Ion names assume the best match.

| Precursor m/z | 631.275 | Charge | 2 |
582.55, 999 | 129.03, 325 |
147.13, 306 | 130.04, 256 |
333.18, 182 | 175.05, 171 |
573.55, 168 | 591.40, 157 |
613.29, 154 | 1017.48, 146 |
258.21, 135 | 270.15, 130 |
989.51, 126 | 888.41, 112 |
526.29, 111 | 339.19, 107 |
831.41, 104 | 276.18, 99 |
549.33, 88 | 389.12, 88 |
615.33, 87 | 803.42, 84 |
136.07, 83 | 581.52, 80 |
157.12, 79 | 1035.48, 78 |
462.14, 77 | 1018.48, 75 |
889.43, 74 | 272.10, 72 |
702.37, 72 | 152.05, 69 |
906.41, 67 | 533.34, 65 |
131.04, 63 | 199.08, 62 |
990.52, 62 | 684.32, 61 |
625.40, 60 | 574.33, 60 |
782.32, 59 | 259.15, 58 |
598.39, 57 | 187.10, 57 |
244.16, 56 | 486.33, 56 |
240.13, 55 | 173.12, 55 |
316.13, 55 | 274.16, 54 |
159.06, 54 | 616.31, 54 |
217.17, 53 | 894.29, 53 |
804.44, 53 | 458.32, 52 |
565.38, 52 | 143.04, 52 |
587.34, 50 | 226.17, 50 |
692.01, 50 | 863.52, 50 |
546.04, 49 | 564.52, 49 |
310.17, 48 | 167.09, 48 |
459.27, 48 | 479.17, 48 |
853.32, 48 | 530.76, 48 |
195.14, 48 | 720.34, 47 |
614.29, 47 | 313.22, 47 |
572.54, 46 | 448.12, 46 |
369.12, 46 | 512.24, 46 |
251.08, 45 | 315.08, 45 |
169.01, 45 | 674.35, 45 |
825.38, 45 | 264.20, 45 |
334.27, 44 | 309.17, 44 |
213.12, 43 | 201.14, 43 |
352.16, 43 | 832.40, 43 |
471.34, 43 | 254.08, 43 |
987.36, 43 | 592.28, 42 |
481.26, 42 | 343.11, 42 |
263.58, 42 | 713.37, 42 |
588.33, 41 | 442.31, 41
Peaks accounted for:
| m/z | ion |
|---|---|
| 147.13 | y1 +K |
| 276.18 | y2 +E |
| 333.18 | y3 +G |
| 462.14 | y4 +E |
| 549.33 | y5 +S |
| 825.38 | y7 +FE |
| 270.15 | b2 +RL |
| 713.37 | b5 +S[Phospho]FE |
| 258.21 | y2-18 |
| 316.13 | y3-17 |
| 339.19 | b3-98 |
| 486.33 | b4-98 |
| 615.33 | b5-98 |
| 702.37 | b6-98 |
| 782.32 | b6-18 |
| 831.41 | b7-98 |
| 888.41 | b8-98 |
| 1017.48 | b9-98 |
| 129.03 | a1 |
| 582.55 | p-98^2+ |
| 832.40 | b7-98 isotope |
| 889.43 | b8-98 isotope |
| 1018.48 | b9-98 isotope |
Likeliest peptide: RLS[Phospho]FESEGEK
Conf.: fairly confident
Other candidates: nothing close
Modified residues: phosphorylation on S3 | Molecular formula: C50H81N14O22P | Calculated mass: 1260.5387 Da | Explained intensity: 41% | Backbone bonds with an ion: 7 of 9 | From protein: Voltage-gated inwardly rectifying potassium channel KCNH7 (Kcnh7, Q9ER47) | Precursor neutral mass: 1260.535 Da | Residues whose order the peaks leave open: R1-L2, F4-E5

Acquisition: The sample originates from Mus musculus. Spectra from Orbitrap Fusion Lumos. MS2 resolution: low (0.5 m/z tolerance).